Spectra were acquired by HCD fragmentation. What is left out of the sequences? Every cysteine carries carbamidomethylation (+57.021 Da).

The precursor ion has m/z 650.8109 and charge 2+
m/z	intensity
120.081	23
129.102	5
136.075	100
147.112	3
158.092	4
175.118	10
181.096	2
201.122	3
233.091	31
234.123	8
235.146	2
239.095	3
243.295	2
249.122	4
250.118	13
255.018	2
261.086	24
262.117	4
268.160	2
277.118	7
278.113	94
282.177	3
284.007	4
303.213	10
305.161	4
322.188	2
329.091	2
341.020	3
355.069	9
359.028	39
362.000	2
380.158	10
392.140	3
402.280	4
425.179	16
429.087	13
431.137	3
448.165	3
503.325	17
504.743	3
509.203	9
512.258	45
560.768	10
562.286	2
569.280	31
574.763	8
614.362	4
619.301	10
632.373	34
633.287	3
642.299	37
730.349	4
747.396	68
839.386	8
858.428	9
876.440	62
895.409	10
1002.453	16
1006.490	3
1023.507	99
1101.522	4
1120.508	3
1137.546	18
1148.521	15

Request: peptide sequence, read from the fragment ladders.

Precursor neutral mass is 1299.607 Da (m/z 650.8109, charge state 2+).

In the y series, reading runs from the C-terminus and begins at water plus a proton (19.018):
y1 147.112: +128.094 = K
y2 303.213: +156.101 = R
y3 402.280: +99.067 = V
y4 503.325: +101.045 = T
y5 632.373: +129.048 = E
y6 747.396: +115.023 = D
y7 876.440: +129.044 = E
y8 1023.507: +147.067 = F
y9 1137.546: +114.039 = N
MH+ - last y ion: 163.07 = Y

Take a proton (1.007) as the start and read the b series from the N-terminus:
b2 278.113: +277.106 = a mass that would fit N + Y
b3 425.179: +147.066 = F

This spectrum was matched to YNFEDETVRK, which has a computed mass of 1299.610 Da.

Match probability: 99%
Fragment annotation: 147.112 y1; 303.213 y2; 402.280 y3; 503.325 y4; 632.373 y5; 747.396 y6; 876.440 y7; 1023.507 y8; 512.258 y8++; 1137.546 y9; 569.280 y9++; 278.113 b2; 425.179 b3; 129.102 y1-H2O; 614.362 y5-H2O; 858.428 y7-H2O; 1006.490 y8-NH3; 560.768 y9-NH3++; 261.086 b2-NH3; 250.118 a2; 642.299 p-NH3++; 201.122 int. TV; 234.123 int. NF-CO; 249.122 int. FE-CO; 262.117 int. NF; 277.118 int. FE; 120.081 imm F; 136.075 imm Y